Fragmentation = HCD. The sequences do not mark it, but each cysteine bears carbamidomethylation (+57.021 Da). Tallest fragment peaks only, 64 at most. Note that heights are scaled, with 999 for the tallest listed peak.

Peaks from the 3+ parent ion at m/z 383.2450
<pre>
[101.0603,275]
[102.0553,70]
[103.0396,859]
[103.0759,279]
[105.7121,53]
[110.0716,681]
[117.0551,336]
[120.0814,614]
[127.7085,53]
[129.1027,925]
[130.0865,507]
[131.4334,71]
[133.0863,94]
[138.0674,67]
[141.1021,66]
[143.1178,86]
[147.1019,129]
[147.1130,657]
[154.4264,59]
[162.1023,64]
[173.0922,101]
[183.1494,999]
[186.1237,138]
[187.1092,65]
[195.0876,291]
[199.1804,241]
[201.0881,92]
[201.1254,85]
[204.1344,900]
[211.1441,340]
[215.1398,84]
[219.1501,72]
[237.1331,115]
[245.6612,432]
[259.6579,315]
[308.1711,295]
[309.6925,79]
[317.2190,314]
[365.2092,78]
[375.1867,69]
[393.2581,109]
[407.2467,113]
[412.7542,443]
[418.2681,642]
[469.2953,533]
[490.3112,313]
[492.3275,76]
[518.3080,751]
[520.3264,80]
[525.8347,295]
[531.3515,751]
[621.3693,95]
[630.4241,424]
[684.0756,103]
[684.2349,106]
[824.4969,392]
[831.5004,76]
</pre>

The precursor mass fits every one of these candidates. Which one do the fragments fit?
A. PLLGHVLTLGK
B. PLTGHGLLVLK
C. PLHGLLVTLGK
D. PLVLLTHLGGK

It's A: PLLGHVLTLGK. b and y ions matched to peaks: 14 for A, 4 for B, 11 for C and 5 for D.

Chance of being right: 99%
Matched peaks: 147.1130 (y1), 204.1344 (y2), 317.2190 (y3), 418.2681 (y4), 531.3515 (y5), 630.4241 (y6), 824.4969 (y8), 412.7542 (y8(2+)), 469.2953 (y9(2+)), 525.8347 (y10(2+)), 211.1441 (b2), 518.3080 (b5), 259.6579 (b5(2+)), 831.5004 (b8), 129.1027 (y1-H2O), 130.0865 (y1-NH3), 186.1237 (y2-H2O), 187.1092 (y2-NH3), 201.1254 (y4-NH3(2+)), 183.1494 (a2), 490.3112 (a5), 195.0876 (internal GH), 215.1398 (internal LT), 237.1331 (internal HV), 308.1711 (internal LGH), 110.0716 (Imm-H)